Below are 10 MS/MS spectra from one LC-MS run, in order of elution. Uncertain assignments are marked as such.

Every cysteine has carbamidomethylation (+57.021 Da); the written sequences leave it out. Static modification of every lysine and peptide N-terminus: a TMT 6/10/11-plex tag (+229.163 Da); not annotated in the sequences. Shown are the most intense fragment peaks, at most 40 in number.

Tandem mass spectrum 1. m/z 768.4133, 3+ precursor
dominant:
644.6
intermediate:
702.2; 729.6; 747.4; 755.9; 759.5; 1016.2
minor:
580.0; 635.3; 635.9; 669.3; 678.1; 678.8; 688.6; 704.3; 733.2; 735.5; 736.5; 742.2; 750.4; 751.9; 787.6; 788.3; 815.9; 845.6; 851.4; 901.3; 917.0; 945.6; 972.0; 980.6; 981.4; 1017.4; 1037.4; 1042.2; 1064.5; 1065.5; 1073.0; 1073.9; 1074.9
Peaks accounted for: 580.0 -> y8^2+ | 644.6 -> y9^2+ +E | 702.2 -> y10^2+ +N[Deamidated] | 788.3 -> y12^2+ +AT | 845.6 -> y13^2+ +D | 945.6 -> y15^2+ +AE | 729.6 -> b5 | 1016.2 -> b8 +ATN[Deamidated] | 751.9 -> b10^2+ +EK | 815.9 -> b11^2+ +Q | 972.0 -> b14^2+ or y16-18^2+ | 1017.4 -> b8 isotope
Match: LAAEDATN[Deamidated]EKQALQGER
ID confidence: probable, 90%
Calculated monoisotopic mass: 2302.2170 Da | Source protein: Neurofilament light polypeptide (NEFL, P07196) | Observed mass: 2302.218 Da

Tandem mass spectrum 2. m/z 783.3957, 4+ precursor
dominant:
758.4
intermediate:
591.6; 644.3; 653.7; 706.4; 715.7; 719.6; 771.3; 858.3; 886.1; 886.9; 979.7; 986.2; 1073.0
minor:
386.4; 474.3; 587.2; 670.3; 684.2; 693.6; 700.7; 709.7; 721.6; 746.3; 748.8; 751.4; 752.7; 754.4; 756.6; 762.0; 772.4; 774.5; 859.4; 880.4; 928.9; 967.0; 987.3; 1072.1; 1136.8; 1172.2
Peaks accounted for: 474.3 -> y4 | 587.2 -> y5 +I | 771.3 -> y7 +PS | 386.4 -> y7^2+ | 858.3 -> y8 +S | 693.6 -> b10^2+ | 886.9 -> b14^2+ | 591.6 -> b14^3+ | 979.7 -> b15^2+ +W | 653.7 -> b15^3+ | 1073.0 -> b16^2+ +W | 715.7 -> b16^3+ | 1136.8 -> b17^2+ +Q | 758.4 -> b17^3+ | 928.9 -> b22^3+ | 967.0 -> b23^3+ +N | 754.4 -> y7-17 | 859.4 -> y8 isotope
Match: ERHPISHAIDGTNNWWQSPSIQNGR as its M+1 isotope
ID confidence: probable, 90%
Calculated monoisotopic mass: 3128.5492 Da | Source protein: Laminin subunit alpha-1 (LAMA1, P25391) | Observed mass: 3129.554 Da (M+1 peak)

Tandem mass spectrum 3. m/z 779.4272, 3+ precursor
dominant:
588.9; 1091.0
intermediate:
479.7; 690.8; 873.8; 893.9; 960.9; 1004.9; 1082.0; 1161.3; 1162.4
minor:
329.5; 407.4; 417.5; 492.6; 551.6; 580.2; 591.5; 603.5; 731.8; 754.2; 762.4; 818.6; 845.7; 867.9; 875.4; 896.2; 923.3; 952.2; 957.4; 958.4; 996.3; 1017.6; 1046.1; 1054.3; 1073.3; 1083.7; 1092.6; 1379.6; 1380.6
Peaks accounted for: 417.5 -> y3 +LER | 731.8 -> y11^2+ | 873.8 -> y14^2+ +GNL | 923.3 -> y15^2+ +V | 329.5 -> b1 +V | 492.6 -> b2 +Y | 591.5 -> b3 +V | 896.2 -> b13^2+ | 960.9 -> b14^2+ +E | 1082.0 -> b16^2+ +LE | 1004.9 -> y6 or y16^2+
Match: VYVGNLGNN[Deamidated]GNKTELER
ID confidence: uncertain, 60%
Next best: VYVGNLGNNGN[Deamidated]KTELER - outside chance, 25%; VYVGNLGN[Deamidated]NGNKTELER - outside chance, 10%
The doubt is over which residue is modified.
Source protein: Serine/arginine-rich splicing factor 3 (SRSF3, P84103) | Observed mass: 2335.260 Da

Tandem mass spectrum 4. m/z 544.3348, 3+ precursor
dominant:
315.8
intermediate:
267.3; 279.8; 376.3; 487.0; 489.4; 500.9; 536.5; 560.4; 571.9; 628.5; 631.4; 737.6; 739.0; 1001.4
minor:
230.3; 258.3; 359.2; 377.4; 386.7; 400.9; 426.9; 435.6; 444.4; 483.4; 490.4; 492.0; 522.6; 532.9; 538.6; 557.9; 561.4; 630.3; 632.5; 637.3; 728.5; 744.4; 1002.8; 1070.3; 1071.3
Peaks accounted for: 376.3 -> y1 +K | 489.4 -> y2 +L | 560.4 -> y3 +A | 631.4 -> y4 +A | 744.4 -> y5 +L | 359.2 -> b1 +E | 258.3 -> b2^2+ +R | 630.3 -> b3 +N[Deamidated] | 315.8 -> b3^2+ | 400.9 -> b5^2+ +GL | 444.4 -> b6^2+ +S | 500.9 -> b7^2+ +L | 536.5 -> b8^2+ +A | 571.9 -> b9^2+ +A | 628.5 -> b10^2+ +L | 538.6 -> parent-18^3+ | 377.4 -> y1 isotope | 490.4 -> y2 isotope | 561.4 -> y3 isotope | 632.5 -> y4 isotope
Match: ERN[Deamidated]GLSLAALK
ID confidence: probable, 90%
Calculated monoisotopic mass: 1629.9820 Da | Source protein: Histone H1.5 (H1-5, P16401) | Observed mass: 1629.983 Da

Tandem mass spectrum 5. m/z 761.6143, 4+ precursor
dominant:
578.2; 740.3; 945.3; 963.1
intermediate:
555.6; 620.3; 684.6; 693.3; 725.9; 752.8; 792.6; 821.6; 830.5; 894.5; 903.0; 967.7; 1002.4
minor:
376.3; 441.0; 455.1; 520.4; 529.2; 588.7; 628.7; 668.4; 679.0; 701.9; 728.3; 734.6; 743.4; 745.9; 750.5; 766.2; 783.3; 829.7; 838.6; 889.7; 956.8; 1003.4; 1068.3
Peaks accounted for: 376.3 -> y1 +K | 668.4 -> y3 +YE | 783.3 -> y4 +D | 555.6 -> y7^2+ +AVR | 620.3 -> y8^2+ +E | 684.6 -> y9^2+ +E | 766.2 -> y10^2+ +Y | 945.3 -> y13^2+ +TEQ | 1002.4 -> y14^2+ +D | 1068.3 -> y15^2+ +M | 578.2 -> b7^2+ | 838.6 -> b11^2+ | 903.0 -> b12^2+ +E | 967.7 -> b13^2+ +E | 792.6 -> b17^3+ | 728.3 -> b4-17
Match: RAQCYMDTEQYEEAVRDYEK as its M+1 isotope
ID confidence: favoured, 80%
Next best: RAQ[Deamidated]CYMDTEQYEEAVRDYEK - outside chance, 5%
Deamidation and a 13C precursor both add about 1 Da.
Source protein: DnaJ homolog subfamily C member 7 (DNAJC7, Q99615) | Observed mass: 3042.428 Da (M+1 peak)

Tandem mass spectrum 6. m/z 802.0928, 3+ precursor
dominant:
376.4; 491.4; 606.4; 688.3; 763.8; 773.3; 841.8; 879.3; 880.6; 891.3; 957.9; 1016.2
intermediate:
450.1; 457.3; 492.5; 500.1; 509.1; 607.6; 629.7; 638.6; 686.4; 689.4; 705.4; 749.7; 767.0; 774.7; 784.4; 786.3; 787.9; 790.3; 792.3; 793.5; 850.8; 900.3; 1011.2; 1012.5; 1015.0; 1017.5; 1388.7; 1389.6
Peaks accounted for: 376.4 -> y1 +K | 491.4 -> y2 +D | 606.4 -> y3 +N[Deamidated] | 705.4 -> y4 +V | 792.3 -> y5 +S | 879.3 -> y6 +S | 509.1 -> y7^2+ +H | 688.3 -> b5 | 638.6 -> b10^2+ | 1388.7 -> b11 +L | 763.8 -> b12^2+ +H | 850.8 -> b14^2+ +SS | 900.3 -> b15^2+ +V | 957.9 -> b16^2+ +N[Deamidated] | 1015.0 -> b17^2+ +D | 784.4 -> b6-17 | 629.7 -> b10-18^2+ | 492.5 -> y2 isotope | 689.4 -> b5 isotope | 1389.6 -> b11 isotope
Match: CSGPGLPLYTLHSSVN[Deamidated]DK
ID confidence: secure, 98%
Calculated monoisotopic mass: 2403.2510 Da | Source protein: Dipeptidyl peptidase 4 (DPP4, P27487) | Observed mass: 2403.257 Da

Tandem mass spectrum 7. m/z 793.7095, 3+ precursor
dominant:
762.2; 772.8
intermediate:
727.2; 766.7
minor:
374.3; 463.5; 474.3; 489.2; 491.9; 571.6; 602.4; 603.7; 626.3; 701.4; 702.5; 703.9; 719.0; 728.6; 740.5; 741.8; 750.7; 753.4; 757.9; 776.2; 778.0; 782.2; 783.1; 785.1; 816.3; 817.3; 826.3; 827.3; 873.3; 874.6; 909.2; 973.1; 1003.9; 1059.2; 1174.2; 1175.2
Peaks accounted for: 489.2 -> y4 | 626.3 -> y5 +H | 727.2 -> y6 +T | 826.3 -> y7 +V | 603.7 -> y10^2+ +MTM[Oxidation] | 782.2 -> y13^2+ +GWD | 474.3 -> b2 +IM | 602.4 -> b3 +Q | 701.4 -> b4 +V | 816.3 -> b5 +N[Deamidated] | 873.3 -> b6 +G | 703.9 -> b10^2+ | 702.5 -> b4 isotope | 817.3 -> b5 isotope | 827.3 -> y7 isotope
Match: IMQVN[Deamidated]GWDMTM[Oxidation]VTHDQAR
ID confidence: uncertain, 55%
Next best: IMQVN[Deamidated]GWDM[Oxidation]TMVTHDQAR - uncertain, 40%
The doubt is over which residue is modified.
Source protein: Tax1-binding protein 3 (TAX1BP3, O14907) | Observed mass: 2378.107 Da

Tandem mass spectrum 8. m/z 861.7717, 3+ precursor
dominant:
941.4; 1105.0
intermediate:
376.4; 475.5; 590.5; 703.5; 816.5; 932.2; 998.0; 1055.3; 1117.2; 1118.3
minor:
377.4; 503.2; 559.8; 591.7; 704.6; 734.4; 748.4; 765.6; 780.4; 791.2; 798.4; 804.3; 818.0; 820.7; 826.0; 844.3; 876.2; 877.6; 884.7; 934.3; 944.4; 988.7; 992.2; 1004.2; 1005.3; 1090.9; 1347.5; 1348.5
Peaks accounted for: 376.4 -> y1 +K | 475.5 -> y2 +V | 590.5 -> y3 +D | 703.5 -> y4 +L | 816.5 -> y5 +L | 944.4 -> y6 +Q | 748.4 -> b4 | 876.2 -> b5 +Q | 503.2 -> b6^2+ +Q[Deamidated] | 559.8 -> b7^2+ +L | 1347.5 -> b9 +ND | 820.7 -> b11^2+ +YE | 884.7 -> b12^2+ +Q | 941.4 -> b13^2+ +L | 998.0 -> b14^2+ +L | 1055.3 -> b15^2+ +D | 1105.0 -> b16^2+ +V | 798.4 -> y5-18 | 932.2 -> b13-18^2+ | 377.4 -> y1 isotope | 591.7 -> y3 isotope | 704.6 -> y4 isotope | 1348.5 -> b9 isotope
Match: DQM[Oxidation]QQQ[Deamidated]LNDYEQLLDVK
ID confidence: uncertain, 40%
Next best: DQM[Oxidation]QQ[Deamidated]QLNDYEQLLDVK - outside chance, 30%; DQM[Oxidation]QQQLN[Deamidated]DYEQLLDVK - outside chance, 20%; DQM[Oxidation]Q[Deamidated]QQLNDYEQLLDVK - outside chance, 5%
The doubt is over which residue is modified.
Source protein: Lamin-B1 (LMNB1, P20700) | Observed mass: 2582.293 Da

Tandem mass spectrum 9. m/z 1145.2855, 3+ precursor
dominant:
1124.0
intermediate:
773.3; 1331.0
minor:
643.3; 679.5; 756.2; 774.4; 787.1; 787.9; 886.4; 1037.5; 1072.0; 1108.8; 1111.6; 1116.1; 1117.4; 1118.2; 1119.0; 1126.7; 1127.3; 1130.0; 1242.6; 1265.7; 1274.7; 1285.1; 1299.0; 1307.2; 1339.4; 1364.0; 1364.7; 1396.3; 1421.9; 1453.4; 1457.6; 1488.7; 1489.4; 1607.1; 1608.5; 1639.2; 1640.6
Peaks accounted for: 773.3 -> y5 | 787.9 -> y10^2+ | 1116.1 -> y16^2+ | 1396.3 -> y21^2+ | 1489.4 -> y23^2+ +AD | 643.3 -> b4 | 1488.7 -> b12 | 1274.7 -> b19^2+ | 1242.6 -> b10-18 | 774.4 -> y5 isotope
Match: NIADLM[Oxidation]TQAGVEELESEN[Deamidated]KIPATQK
ID confidence: uncertain, 45%
Next best: NIADLM[Oxidation]TQAGVEELESENKIPATQK as its M+1 isotope - outside chance, 15%; NIADLM[Oxidation]TQ[Deamidated]AGVEELESENKIPATQK - outside chance, 5%; N[Deamidated]IADLM[Oxidation]TQAGVEELESENKIPATQK - outside chance, 5%
Observed mass: 3432.835 Da

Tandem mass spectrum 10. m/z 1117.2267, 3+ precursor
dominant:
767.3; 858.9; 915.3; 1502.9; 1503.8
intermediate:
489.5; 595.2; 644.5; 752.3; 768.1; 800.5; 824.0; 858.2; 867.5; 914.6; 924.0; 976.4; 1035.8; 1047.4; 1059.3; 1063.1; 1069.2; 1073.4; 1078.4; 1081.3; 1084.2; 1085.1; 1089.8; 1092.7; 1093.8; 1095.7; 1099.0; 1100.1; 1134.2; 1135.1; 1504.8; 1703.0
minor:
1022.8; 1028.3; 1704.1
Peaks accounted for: 489.5 -> y2 +LK | 976.4 -> y6 | 1047.4 -> y7 +A | 1502.9 -> y12 | 1703.0 -> y14 +SL | 1081.3 -> y18^2+ | 595.2 -> b10^2+ | 644.5 -> b11^2+ +V | 767.3 -> b13^2+ +MD | 824.0 -> b14^2+ +I | 867.5 -> b15^2+ +S | 924.0 -> b16^2+ +L | 1099.0 -> b20-18^2+ | 1022.8 -> b18^2+ or y17-18^2+ | 1503.8 -> y12 isotope | 1704.1 -> y14 isotope
Match: EESSSGSSHAVMDISLPTGISANEEDLK as its M+1 isotope
ID confidence: probable, 90%
Calculated monoisotopic mass: 3347.6444 Da | Source protein: Complement C5 (C5, P01031) | Observed mass: 3348.658 Da (M+1 peak)

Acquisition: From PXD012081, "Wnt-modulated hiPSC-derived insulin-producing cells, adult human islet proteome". The sample derives from Homo sapiens. Sample details: run type: fraction series; material: hiPSC-derived pancreatic endocrine cells and adult pancreatic islets (mixed in TMT pool); extract: basic pH reversed-phase peptide fraction. Enzymatic digestion was performed using trypsin. Peptides were fragmented with CID and the spectra were recorded on Orbitrap Fusion. Low-resolution MS/MS; allow 0.5 m/z on fragment masses.